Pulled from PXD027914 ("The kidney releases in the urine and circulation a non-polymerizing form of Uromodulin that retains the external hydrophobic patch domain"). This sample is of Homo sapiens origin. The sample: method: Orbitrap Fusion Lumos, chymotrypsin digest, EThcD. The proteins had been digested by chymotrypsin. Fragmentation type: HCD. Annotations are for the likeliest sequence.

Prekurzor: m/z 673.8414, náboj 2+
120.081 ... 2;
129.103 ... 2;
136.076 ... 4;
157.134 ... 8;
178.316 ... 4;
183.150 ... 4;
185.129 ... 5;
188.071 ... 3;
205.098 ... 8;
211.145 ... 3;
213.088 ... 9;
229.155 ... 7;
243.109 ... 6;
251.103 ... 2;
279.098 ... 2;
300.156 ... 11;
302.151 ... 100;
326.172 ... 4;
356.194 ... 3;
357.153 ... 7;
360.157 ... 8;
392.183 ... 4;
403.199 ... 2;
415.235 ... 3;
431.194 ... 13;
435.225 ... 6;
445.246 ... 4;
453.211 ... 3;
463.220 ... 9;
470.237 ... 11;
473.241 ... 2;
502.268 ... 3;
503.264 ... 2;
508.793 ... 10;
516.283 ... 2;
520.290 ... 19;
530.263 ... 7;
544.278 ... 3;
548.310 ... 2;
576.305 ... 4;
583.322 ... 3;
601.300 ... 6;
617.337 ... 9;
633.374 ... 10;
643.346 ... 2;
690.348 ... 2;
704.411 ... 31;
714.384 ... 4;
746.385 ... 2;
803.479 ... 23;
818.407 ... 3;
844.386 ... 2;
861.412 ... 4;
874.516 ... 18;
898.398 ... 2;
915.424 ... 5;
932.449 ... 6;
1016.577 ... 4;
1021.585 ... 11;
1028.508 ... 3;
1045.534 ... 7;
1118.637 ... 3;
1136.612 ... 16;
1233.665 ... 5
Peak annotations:
m/z 136.076: Y immonium
m/z 157.134: a(2)
m/z 185.129: b(2)
m/z 205.098: y(1)
m/z 300.156: b(3)
m/z 302.151: y(2)
m/z 356.194: int. INQ
m/z 357.153: int. NQN
m/z 392.183: int. IDY
m/z 415.235: y(3)
m/z 435.225: a(4)
m/z 463.220: b(4)
m/z 470.237: int. INQN
m/z 548.310: a(5)
m/z 576.305: b(5)
m/z 690.348: b(6)
m/z 818.407: b(7)
m/z 915.424: b(8)-NH3
m/z 932.449: b(8)
m/z 1028.508: b(9)-NH3
m/z 1045.534: b(9)
What it could be: {"AIDYINQNLPW": 0.99}
Modified residues: none | Chemical formula: C63H91N15O18 | Monoisotopic mass: 1345.6667 Da | Precursor error: +1.2 ppm | Share of listed intensity explained: 43% | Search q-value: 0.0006 | Cleavage: one end was not made by the enzyme | Residues whose order the peaks leave open: A1-I2